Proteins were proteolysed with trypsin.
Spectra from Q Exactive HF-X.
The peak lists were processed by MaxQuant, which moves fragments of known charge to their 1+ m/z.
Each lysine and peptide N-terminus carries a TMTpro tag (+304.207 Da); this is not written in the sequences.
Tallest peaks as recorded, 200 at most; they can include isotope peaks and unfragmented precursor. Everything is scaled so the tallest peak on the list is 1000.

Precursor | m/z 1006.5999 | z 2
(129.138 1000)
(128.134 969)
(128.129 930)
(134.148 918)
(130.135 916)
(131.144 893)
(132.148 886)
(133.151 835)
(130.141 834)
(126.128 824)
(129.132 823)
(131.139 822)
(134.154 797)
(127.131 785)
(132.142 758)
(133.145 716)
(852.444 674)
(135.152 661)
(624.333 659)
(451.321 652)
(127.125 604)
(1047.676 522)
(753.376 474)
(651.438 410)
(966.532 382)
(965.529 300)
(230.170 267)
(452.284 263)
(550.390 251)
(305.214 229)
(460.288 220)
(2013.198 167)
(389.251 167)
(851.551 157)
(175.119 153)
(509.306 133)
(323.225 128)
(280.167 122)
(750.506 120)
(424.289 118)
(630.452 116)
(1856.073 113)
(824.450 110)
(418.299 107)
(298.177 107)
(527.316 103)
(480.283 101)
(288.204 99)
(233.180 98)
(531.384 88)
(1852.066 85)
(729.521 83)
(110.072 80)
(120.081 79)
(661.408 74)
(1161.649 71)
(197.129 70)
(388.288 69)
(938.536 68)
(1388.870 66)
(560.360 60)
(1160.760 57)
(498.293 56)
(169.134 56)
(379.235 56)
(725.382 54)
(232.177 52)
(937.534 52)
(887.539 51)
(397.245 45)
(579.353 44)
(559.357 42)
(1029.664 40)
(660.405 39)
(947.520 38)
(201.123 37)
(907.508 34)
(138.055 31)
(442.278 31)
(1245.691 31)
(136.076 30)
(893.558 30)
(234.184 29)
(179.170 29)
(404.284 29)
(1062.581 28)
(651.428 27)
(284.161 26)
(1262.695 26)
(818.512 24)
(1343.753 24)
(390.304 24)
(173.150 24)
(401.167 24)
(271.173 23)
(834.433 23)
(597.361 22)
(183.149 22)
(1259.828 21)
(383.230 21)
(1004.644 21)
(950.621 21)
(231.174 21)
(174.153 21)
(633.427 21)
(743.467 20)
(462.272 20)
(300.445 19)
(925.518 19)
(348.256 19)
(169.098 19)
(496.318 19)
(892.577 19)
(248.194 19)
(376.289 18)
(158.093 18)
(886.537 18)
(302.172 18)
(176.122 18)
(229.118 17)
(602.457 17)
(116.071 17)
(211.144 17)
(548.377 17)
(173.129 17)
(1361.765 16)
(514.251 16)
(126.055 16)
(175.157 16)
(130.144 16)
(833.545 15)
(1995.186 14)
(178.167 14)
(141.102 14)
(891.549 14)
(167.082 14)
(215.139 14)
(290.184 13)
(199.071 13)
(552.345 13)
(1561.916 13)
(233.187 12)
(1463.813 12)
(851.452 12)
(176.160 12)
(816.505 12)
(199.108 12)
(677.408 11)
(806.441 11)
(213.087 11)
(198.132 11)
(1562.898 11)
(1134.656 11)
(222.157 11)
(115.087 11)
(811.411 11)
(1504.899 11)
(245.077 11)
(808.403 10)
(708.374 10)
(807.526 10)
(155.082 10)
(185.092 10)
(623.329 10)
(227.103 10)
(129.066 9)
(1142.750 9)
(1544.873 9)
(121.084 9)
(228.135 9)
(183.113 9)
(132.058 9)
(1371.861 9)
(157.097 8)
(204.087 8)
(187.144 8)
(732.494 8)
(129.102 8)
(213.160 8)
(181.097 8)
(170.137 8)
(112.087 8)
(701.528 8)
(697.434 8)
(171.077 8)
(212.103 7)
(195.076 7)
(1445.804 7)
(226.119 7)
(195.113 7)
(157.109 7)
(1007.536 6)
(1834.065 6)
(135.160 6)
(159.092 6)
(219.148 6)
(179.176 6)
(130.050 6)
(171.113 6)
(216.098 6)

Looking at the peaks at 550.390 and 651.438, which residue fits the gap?
It works out to 101.048, which fits threonine (T) (residue mass 101.048).

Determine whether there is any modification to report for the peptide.
Yes, the peptide has deamidation on N3.

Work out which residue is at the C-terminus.
It is lysine (K).

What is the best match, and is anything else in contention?
FGN[Deamidated]EVIPVTVTVK
Confidence in the match: confident

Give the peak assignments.
- 120.081: immonium F
- 121.084: immonium F M+1
- 126.128: reporter
- 127.125: reporter
- 127.131: reporter
- 128.129: reporter
- 128.134: reporter
- 129.132: reporter
- 129.138: reporter
- 130.135: reporter
- 130.141: reporter
- 130.144: reporter
- 131.139: reporter
- 131.144: reporter
- 132.142: reporter
- 132.148: reporter
- 133.145: reporter
- 133.151: reporter
- 134.148: reporter
- 134.154: reporter
- 135.152: reporter
- 135.160: reporter
- 169.134: internal PV-CO
- 170.137: internal PV-CO M+1
- 173.129: internal VT-CO
- 183.113: internal VT-H2O
- 183.149: internal IP-CO
- 197.129: internal PV
- 198.132: internal PV M+1
- 201.123: internal VT
- 211.144: internal IP
- 213.160: internal VI
- 229.118: internal EV
- 245.077: internal N[Deamidated]E
- 280.167: internal PVT-H2O
- 284.161: internal TVT-H2O
- 298.177: internal PVT
- 302.172: internal TVT
- 305.214: intact tag
- 397.245: internal PVTV
- 401.167: internal GN[Deamidated]EV
- 424.289: a1
- 451.321: y1
- 452.284: b1
- 498.293: internal PVTVT
- 509.306: b2
- 550.390: y2
- 597.361: internal PVTVTV
- 624.333: b3
- 633.427: y3-H2O
- 651.438: y3
- 725.382: a4
- 732.494: y4-H2O
- 750.506: y4
- 753.376: b4
- 824.450: a5
- 833.545: y5-H2O
- 834.433: b5-H2O
- 851.551: y5
- 852.444: b5
- 937.534: a6
- 947.520: b6-H2O
- 950.621: y6
- 965.529: b6
- 1029.664: y7-H2O
- 1047.676: y7
- 1062.581: b7
- 1142.750: y8-H2O
- 1160.760: y8
- 1161.649: b8
- 1259.828: y9
- 1262.695: b9
- 1343.753: b10-H2O
- 1361.765: b10
- 1388.870: y10

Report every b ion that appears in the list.
b1, b2, b3, b4, b5, b6, b7, b8, b9 and b10.

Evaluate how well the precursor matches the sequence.
Taking 1006.5998 as the calculated m/z, the error equals +0.1 ppm.

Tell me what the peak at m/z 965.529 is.
The ion observed at m/z 965.529 is b6. It represents the first 6 residues (FGNEVI), charge 1+.

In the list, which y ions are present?
y1, y2, y3, y4, y5, y6, y7, y8, y9 and y10.